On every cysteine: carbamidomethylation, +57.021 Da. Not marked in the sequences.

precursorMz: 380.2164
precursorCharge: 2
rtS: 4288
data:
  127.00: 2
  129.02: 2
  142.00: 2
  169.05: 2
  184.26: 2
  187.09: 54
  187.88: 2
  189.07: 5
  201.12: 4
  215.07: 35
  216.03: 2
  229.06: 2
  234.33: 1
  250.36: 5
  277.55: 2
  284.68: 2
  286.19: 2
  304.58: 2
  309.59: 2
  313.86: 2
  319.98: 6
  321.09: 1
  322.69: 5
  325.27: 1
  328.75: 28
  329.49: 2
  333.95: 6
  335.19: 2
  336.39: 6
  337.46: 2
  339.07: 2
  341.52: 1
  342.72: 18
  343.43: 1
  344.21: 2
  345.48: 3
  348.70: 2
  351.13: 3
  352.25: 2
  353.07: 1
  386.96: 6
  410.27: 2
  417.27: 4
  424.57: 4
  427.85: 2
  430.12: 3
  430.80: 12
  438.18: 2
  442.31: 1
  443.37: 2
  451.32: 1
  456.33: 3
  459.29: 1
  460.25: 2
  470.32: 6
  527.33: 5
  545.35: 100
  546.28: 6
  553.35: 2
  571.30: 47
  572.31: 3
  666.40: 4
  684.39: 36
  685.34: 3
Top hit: DVKIDIG [secure, 99%]
Mods: none
Molecular formula: C33H58N8O12
Theoretical neutral mass: 758.4174 Da
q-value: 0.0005
Source protein: Vigilin 1 (vgl1, O59810)
Measured neutral mass: 758.418 Da
Order taken from the database: none
Assigned peaks:
187.09  a2+
189.07  y2+
215.07  b2+
322.69  y6++
342.72  b6++
417.27  y4+
438.18  b4-H2O+
456.33  b4+
527.33  y5-H2O+
545.35  y5+
546.28  y5+ iso1
553.35  b5-H2O+
571.30  b5+
572.31  b5+ iso1
666.40  b6-H2O+
684.39  b6+
685.34  b6+ iso1

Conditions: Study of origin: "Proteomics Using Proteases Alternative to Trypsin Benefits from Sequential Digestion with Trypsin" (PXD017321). The sample was sourced from Schizosaccharomyces pombe OY26. Experimental condition: strain: oy26; material: whole cell lysate; extract: in-gel digest with AspN. Digested with Asp-N. Fragmentation was carried out by CID, with LTQ Orbitrap Elite as the instrument. Fragment m/z values are accurate only to about 0.5.